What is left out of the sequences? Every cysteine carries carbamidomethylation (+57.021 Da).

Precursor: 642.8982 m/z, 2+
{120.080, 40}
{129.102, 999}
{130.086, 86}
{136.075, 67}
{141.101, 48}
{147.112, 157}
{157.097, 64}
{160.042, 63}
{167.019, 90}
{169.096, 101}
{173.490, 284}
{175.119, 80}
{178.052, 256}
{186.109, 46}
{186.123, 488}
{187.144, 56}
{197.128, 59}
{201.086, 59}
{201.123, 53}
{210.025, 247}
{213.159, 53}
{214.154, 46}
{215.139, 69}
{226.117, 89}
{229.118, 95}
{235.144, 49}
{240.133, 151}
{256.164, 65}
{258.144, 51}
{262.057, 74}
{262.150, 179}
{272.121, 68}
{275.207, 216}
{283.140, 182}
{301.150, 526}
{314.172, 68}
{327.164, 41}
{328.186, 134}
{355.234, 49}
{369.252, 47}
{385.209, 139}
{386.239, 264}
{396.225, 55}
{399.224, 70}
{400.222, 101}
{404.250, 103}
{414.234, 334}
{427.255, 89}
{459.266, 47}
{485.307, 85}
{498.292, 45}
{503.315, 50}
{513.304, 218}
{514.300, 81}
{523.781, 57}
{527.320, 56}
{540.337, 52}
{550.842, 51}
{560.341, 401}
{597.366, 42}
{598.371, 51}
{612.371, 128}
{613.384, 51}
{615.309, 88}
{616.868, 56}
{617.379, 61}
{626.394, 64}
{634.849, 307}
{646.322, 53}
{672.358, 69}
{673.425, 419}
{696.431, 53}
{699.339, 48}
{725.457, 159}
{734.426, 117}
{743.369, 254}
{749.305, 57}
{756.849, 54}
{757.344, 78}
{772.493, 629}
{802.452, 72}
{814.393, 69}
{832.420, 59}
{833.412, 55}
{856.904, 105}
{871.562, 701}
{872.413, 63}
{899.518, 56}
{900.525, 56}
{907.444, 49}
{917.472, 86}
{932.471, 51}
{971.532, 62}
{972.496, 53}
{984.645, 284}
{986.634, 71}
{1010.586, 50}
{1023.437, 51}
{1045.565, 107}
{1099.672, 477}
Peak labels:
147.11  y1
275.21  y2
404.25  y3
503.32  y4
560.34  y5
673.43  y6
772.49  y7
871.56  y8
984.65  y9
1099.67  y10
186.12  b2
301.15  b3
414.23  b4
513.30  b5
612.37  b6
725.46  b7
1010.59  b10
129.10  y1-H2O
130.09  y1-NH3
386.24  y3-H2O
485.31  y4-H2O
169.10  b2-NH3
283.14  b3-H2O
396.23  b4-H2O
157.10  int. GV
201.12  int. DI-CO
213.16  int. IV
229.12  int. DI
240.13  int. EK-H2O
258.14  int. EK
328.19  int. DIV
369.25  int. VVLG
399.22  int. LGVE
427.26  int. DIVV
Call: GKDIVVLGVEKK (prob. 99%)
Modified residues: none
Error: +0.4 ppm
Intensity explained: 59%
Source protein: Proteasome subunit alpha type-7 (Psma7, Q9Z2U0)
Neutral mass: 1283.782 Da

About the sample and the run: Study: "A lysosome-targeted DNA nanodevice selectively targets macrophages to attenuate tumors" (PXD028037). The material is from Mus musculus. The study asks why tumor-associated macrophages cross-present antigens poorly, linking this to hyperactive lysosomal cysteine protease activity, and tests a lysosome-targeted DNA nanodevice (E64-DNA) that inhibits these proteases in mouse tumor models. Proteomics compared whole-cell lysates of M1 and M2 bone marrow-derived macrophages and sorted M1-like and M2-like tumor-associated macrophages. Proteins were cut into peptides with trypsin. Which instrument and fragmentation? Orbitrap Fusion Lumos and HCD.